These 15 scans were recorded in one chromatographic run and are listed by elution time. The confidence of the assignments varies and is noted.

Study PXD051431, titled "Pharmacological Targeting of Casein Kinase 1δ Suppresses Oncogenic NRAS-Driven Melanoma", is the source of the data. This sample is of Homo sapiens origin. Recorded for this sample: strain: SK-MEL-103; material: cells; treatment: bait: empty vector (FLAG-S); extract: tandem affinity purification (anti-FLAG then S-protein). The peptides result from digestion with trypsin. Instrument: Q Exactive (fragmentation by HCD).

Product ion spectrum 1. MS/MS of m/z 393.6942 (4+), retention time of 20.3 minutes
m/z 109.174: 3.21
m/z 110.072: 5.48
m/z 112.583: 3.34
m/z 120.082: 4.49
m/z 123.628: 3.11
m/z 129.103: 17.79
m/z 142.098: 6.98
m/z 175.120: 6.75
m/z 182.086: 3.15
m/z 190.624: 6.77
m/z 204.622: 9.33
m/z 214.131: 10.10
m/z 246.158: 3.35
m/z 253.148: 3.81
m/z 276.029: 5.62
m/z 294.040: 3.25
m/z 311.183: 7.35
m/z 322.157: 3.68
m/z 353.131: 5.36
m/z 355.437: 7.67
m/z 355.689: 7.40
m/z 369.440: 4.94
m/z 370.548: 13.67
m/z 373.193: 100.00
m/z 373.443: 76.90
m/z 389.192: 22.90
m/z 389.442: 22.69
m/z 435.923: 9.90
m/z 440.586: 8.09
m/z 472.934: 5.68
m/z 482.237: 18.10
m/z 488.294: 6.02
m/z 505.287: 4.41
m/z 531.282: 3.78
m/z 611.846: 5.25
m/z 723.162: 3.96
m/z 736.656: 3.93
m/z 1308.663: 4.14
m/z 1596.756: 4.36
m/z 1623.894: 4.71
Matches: unknown

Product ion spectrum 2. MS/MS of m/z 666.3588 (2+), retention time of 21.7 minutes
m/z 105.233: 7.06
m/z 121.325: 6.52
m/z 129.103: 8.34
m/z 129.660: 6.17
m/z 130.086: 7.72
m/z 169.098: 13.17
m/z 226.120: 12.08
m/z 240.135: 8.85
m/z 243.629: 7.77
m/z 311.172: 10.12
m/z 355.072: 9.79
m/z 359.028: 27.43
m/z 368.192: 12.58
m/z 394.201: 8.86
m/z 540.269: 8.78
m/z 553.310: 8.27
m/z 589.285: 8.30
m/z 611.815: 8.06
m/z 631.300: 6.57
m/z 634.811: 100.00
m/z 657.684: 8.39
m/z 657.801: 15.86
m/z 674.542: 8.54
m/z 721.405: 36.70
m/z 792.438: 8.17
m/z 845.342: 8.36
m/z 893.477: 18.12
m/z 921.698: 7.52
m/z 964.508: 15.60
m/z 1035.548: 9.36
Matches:
  GAPAAATAPAPTAHK [0.98]
Modifications: none | Calculated monoisotopic mass: 1330.6993 Da | Share of listed intensity explained: 39% | Backbone bonds with an ion: 7 of 14 | Order taken from the database: G1-P3, P9-A10, P11-K15
Annotated peaks:
mz,ion
553.310,y5
721.405,y7
792.438,y8
893.477,y9
964.508,y10
1035.548,y11
226.120,b3
368.192,b5
540.269,b7
129.103,y1-H2O
130.086,y1-NH3
240.135,int. APA
311.172,int. APAA

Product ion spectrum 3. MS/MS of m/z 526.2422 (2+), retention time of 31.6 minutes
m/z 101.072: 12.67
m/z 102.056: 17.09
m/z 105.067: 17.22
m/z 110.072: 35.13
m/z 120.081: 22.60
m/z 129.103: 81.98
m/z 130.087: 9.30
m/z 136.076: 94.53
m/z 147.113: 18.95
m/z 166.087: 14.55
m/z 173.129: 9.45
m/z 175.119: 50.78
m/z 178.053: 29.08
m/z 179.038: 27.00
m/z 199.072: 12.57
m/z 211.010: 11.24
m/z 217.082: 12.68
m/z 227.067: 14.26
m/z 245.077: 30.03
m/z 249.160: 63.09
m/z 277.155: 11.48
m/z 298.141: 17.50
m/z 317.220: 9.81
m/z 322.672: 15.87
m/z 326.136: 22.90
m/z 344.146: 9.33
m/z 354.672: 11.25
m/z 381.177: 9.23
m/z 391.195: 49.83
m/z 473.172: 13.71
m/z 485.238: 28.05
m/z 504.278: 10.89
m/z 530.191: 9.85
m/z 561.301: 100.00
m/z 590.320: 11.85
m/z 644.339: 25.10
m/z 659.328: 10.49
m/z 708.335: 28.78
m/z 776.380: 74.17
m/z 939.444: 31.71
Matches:
  EDVM[+15.9949]GITDR [0.99]
Modifications: oxidation on M4 | Calculated monoisotopic mass: 1050.4652 Da | Share of listed intensity explained: 39% | Backbone bonds with an ion: 6 of 8 | Order taken from the database: E1-D2, T7-D8
Annotated peaks:
mz,ion
175.119,y1
391.195,y3
504.278,y4
561.301,y5
708.335,y6
354.672,y6++
245.077,b2
344.146,b3
644.339,y6-CH4SO
322.672,y6-CH4SO++
227.067,b2-H2O
326.136,b3-H2O
473.172,b4-H2O
530.191,b5-H2O
102.056,a1
217.082,a2
Probable second peptide in the scan: IYGESADAVK, 2+, precursor 526.77. Ions: y1 147.113, b2 277.155, y3 317.220, y6 590.320, y8 776.380, y9 939.444

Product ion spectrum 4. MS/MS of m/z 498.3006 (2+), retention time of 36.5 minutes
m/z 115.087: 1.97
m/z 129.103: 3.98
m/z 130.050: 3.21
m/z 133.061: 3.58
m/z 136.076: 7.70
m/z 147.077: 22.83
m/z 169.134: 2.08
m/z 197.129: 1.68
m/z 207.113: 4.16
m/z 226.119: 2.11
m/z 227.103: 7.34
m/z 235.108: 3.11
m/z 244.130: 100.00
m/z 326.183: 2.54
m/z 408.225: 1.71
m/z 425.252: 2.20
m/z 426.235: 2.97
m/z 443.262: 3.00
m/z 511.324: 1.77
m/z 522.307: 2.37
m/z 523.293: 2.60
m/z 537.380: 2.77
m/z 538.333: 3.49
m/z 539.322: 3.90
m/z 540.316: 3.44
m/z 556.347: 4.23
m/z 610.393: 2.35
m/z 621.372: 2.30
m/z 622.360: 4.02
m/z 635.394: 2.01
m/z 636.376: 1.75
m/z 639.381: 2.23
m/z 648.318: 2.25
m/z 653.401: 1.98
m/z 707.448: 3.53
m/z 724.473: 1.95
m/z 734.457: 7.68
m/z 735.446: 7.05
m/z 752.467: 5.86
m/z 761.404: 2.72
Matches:
  DKVLVFFK [0.99]
Modifications: none | Calculated monoisotopic mass: 994.5852 Da | Share of listed intensity explained: 58% | Backbone bonds with an ion: 4 of 7 | Order taken from the database: D1-K2, V5-F7
Annotated peaks:
mz,ion
540.316,y4
653.401,y5
752.467,y6
244.130,b2
425.252,b7++
129.103,y1-H2O
522.307,y4-H2O
523.293,y4-NH3
636.376,y5-NH3
735.446,y6-NH3
226.119,b2-H2O
227.103,b2-NH3
538.333,b5-NH3

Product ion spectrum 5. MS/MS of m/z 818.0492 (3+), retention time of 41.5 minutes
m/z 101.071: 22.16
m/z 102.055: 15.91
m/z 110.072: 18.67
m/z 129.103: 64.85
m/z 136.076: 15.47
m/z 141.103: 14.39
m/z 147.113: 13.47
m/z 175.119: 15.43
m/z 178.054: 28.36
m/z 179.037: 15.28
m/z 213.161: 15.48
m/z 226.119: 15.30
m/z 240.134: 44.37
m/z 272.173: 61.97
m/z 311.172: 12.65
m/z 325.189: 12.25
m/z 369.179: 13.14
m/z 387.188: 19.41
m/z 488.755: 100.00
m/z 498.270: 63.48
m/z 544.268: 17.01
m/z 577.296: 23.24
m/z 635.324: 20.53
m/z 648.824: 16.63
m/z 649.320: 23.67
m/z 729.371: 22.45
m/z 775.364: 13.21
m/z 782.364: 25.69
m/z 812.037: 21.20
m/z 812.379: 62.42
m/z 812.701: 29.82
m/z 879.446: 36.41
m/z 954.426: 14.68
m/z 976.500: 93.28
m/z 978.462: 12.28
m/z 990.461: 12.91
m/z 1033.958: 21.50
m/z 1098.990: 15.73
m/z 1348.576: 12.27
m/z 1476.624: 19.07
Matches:
  EKESAC[+57.0215]ALSGADEQPPFHPEPR [0.90]
Modifications: carbamidomethylation on C6 | Calculated monoisotopic mass: 2451.1125 Da | Share of listed intensity explained: 65% | Backbone bonds with an ion: 10 of 21 | Order taken from the database: E1-E3, S4-A5, C6-L8, S9-E13, P16-F17, P19-E20
Annotated peaks:
mz,ion
175.119,y1
272.173,y2
498.270,y4
635.324,y5
879.446,y7
976.500,y8
488.755,y8++
782.364,y14++
954.426,y17++
387.188,b3
1348.576,b13
1476.624,b14
544.268,y9-NH3++
240.134,b2-H2O
369.179,b3-H2O
102.055,a1
812.037,parent-H2O+++
812.379,parent-NH3+++
226.119,int. QP
101.071,immonium Q
110.072,immonium H

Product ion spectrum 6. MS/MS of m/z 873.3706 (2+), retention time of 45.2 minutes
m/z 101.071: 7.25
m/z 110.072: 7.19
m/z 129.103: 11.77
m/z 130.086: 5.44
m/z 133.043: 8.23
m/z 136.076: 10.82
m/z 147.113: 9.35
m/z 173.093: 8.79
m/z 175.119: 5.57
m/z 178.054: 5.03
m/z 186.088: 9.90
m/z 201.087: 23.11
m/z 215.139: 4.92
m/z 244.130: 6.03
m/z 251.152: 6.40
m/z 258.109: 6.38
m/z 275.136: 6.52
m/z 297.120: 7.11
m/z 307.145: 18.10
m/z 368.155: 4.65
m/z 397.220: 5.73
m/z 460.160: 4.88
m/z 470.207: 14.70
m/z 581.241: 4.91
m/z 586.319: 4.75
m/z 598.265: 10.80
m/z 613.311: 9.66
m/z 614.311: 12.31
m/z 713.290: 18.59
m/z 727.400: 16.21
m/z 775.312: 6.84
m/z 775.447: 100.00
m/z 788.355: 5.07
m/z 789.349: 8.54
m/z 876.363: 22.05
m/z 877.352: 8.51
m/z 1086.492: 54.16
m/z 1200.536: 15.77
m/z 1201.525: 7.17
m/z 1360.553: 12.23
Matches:
  AEGQC[+57.0215]NPLYDQYC[+57.0215]K [0.99]
Modifications: carbamidomethylation on C5 and carbamidomethylation on C13 | Calculated monoisotopic mass: 1744.7185 Da | Share of listed intensity explained: 55% | Backbone bonds with an ion: 11 of 13 | Order taken from the database: A1-E2, P7-L8
Annotated peaks:
mz,ion
147.113,y1
307.145,y2
470.207,y3
598.265,y4
713.290,y5
876.363,y6
1086.492,y8
1200.536,y9
1360.553,y10
201.087,b2
258.109,b3
129.103,y1-H2O
130.086,y1-NH3
581.241,y4-NH3
368.155,b4-H2O
173.093,a2
186.088,int. GQ
460.160,int. GQC[+57.0215]N
101.071,immonium Q
133.043,immonium C(cam)
136.076,immonium Y

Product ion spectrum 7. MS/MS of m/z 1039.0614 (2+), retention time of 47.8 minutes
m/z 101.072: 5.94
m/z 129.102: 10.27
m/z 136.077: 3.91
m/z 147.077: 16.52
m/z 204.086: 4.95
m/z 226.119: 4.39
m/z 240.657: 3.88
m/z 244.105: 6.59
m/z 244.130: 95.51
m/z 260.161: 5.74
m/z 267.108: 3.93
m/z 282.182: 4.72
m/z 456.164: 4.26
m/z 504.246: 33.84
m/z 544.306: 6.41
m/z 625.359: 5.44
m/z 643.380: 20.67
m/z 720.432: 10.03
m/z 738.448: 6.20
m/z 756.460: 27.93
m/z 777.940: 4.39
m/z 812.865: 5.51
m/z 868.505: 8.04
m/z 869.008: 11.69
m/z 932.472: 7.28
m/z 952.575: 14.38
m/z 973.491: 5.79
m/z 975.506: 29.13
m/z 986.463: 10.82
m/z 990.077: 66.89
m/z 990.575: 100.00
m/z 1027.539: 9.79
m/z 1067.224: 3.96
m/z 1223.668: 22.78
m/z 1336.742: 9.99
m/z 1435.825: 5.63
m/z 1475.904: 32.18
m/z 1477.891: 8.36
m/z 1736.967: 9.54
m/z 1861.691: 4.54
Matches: no reliable match

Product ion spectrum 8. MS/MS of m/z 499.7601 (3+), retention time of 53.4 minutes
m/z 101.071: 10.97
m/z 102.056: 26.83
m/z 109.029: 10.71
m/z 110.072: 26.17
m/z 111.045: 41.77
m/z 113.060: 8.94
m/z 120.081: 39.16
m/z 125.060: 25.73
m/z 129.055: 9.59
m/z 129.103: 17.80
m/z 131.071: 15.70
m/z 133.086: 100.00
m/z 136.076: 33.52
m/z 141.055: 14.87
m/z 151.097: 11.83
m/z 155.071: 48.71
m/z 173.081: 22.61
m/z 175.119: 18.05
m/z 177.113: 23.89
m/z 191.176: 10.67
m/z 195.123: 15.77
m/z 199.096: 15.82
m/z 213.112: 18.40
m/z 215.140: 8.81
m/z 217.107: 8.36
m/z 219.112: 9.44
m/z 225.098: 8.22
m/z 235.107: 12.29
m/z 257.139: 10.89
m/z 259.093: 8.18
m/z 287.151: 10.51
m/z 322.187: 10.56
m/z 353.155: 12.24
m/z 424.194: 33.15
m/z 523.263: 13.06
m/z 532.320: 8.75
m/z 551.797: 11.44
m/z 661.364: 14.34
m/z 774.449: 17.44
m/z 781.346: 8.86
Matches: none found

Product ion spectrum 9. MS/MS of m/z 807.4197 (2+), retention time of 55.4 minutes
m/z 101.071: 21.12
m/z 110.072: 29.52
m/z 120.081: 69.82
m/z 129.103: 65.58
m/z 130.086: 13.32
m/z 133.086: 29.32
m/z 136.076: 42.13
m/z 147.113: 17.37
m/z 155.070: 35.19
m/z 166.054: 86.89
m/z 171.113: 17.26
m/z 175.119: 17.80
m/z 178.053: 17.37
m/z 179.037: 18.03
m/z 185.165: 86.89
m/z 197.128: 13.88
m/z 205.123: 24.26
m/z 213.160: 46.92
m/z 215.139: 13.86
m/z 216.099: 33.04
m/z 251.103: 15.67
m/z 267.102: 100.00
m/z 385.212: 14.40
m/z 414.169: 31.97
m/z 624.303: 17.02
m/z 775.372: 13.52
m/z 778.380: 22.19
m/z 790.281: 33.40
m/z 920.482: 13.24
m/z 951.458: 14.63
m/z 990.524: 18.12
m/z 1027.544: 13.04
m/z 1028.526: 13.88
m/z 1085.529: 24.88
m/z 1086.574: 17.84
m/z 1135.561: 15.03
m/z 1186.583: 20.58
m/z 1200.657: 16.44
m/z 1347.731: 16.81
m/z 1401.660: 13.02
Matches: unknown

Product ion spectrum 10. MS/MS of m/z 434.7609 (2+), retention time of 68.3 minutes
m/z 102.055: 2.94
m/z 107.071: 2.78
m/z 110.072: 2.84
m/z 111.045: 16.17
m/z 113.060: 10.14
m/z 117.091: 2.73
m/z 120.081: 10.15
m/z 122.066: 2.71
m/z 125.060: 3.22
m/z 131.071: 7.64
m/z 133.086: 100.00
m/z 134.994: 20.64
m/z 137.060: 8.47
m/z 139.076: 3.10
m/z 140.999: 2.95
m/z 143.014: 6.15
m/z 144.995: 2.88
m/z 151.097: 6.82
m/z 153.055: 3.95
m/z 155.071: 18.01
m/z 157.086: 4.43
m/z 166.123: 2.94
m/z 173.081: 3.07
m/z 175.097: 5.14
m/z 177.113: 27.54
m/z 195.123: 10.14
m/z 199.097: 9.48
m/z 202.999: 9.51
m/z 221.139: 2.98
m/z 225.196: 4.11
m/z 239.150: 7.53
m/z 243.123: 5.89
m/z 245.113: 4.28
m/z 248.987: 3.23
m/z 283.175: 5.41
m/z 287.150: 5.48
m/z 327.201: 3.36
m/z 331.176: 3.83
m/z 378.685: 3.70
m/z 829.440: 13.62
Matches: no confident match

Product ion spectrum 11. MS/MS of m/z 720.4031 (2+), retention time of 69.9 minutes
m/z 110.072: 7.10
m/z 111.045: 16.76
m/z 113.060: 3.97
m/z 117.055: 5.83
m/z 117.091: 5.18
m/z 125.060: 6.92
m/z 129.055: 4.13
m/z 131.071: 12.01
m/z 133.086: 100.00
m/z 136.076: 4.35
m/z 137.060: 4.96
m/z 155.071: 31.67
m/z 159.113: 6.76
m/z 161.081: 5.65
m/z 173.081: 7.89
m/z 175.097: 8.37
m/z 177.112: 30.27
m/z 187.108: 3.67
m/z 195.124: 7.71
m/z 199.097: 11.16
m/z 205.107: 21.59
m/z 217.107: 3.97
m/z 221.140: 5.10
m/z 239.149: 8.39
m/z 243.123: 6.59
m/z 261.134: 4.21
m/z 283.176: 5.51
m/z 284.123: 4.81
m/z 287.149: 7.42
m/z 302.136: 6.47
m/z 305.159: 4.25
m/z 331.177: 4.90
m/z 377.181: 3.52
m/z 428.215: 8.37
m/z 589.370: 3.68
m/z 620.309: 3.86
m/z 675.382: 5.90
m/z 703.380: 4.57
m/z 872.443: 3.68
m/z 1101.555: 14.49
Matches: unidentified

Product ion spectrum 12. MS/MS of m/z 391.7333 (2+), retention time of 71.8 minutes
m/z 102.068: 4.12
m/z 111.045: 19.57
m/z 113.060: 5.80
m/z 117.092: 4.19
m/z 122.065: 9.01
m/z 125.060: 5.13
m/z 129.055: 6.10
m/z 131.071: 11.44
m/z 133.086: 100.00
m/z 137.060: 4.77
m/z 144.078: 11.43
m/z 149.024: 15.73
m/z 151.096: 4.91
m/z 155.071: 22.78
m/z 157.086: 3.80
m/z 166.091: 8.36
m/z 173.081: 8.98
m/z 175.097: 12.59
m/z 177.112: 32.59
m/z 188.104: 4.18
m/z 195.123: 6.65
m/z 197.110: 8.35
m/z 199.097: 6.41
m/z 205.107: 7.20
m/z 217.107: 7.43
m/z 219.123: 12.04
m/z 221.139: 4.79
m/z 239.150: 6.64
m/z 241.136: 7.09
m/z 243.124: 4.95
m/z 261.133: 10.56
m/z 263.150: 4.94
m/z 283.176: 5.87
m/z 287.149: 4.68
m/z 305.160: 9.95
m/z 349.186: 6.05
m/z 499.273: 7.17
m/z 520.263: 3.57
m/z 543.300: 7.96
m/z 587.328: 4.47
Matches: unidentified

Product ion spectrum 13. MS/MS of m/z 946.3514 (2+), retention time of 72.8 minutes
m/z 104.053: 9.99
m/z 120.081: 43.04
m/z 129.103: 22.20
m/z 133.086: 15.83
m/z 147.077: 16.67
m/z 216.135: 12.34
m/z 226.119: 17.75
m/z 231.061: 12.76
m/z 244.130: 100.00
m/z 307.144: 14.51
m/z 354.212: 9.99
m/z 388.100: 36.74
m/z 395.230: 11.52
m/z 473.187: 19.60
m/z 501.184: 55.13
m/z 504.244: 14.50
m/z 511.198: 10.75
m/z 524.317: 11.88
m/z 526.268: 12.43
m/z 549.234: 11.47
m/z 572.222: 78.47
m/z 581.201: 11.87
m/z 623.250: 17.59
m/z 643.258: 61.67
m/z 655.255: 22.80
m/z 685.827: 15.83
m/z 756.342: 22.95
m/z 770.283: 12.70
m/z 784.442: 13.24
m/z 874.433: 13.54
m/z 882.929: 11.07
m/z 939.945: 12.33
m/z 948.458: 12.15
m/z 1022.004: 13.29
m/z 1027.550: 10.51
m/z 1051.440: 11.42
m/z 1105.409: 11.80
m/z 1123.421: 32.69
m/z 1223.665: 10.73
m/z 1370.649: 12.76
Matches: no confident match

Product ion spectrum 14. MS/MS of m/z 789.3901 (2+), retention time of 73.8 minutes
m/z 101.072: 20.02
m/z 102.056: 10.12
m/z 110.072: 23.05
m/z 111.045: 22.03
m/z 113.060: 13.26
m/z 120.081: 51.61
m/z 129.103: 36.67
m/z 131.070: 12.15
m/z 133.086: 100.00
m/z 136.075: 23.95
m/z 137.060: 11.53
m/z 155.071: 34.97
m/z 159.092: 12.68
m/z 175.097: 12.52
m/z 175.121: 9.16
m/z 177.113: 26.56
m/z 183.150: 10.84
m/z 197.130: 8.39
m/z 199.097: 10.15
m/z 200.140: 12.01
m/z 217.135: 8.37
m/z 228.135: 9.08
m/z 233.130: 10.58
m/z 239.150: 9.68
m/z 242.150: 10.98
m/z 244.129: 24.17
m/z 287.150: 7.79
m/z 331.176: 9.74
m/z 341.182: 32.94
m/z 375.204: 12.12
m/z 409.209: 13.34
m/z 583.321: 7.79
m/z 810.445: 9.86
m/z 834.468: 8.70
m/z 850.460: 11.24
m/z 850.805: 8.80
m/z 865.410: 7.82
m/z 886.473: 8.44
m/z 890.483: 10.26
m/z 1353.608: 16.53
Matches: no peptide assigned

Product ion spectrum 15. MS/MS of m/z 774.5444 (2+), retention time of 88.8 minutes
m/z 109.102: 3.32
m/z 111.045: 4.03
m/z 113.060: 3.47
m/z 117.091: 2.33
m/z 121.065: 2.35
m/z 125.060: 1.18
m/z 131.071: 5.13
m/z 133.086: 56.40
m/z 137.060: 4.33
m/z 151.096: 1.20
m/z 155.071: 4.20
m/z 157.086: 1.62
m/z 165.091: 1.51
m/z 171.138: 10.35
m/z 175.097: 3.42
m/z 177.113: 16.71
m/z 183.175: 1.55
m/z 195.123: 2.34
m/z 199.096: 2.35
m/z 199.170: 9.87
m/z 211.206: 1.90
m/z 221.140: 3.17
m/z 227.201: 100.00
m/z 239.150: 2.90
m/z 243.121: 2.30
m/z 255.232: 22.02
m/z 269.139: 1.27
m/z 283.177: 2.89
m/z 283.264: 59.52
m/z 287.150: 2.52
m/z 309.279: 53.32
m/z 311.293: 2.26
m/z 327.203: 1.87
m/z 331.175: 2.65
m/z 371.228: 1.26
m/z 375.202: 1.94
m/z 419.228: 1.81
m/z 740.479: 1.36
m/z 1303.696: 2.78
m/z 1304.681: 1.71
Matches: unassigned